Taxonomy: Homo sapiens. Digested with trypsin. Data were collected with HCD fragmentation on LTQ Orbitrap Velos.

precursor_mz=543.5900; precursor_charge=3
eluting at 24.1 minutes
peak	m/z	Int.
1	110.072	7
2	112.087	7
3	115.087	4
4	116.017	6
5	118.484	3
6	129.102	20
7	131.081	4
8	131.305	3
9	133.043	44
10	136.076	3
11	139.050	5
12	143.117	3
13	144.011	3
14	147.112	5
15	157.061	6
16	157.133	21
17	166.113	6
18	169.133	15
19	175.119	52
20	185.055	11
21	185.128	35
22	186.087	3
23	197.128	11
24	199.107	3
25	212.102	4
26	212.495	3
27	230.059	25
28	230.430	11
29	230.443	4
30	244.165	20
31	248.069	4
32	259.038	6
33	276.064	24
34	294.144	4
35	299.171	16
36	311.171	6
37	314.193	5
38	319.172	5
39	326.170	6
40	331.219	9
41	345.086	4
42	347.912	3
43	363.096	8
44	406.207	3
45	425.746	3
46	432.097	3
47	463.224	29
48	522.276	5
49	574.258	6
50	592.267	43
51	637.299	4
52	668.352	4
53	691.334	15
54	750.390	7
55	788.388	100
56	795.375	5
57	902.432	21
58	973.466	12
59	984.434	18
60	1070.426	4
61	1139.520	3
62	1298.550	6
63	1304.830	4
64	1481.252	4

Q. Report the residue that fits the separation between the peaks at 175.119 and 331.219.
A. Delta = 156.100; match: arginine (R) (residue mass 156.101).

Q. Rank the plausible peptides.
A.
* C(cam)DSADLRHDIDRR (0.99)

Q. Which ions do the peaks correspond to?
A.
110.072  immonium H
112.087  immonium R-17
133.043  a1
166.113  y2^2
175.119  y1
248.069  a2
276.064  b2
314.193  y2-17
331.219  y2
345.086  b3-18
363.096  b3
406.207  y6^2
522.276  int(DLRH)
668.352  y11-18^2
1070.426  b9
1298.550  b11

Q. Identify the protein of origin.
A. Bcl-2-associated transcription factor 1 (BCLAF1, Q9NYF8), residues 688 to 700.

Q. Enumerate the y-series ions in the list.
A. y1, y2 and y6.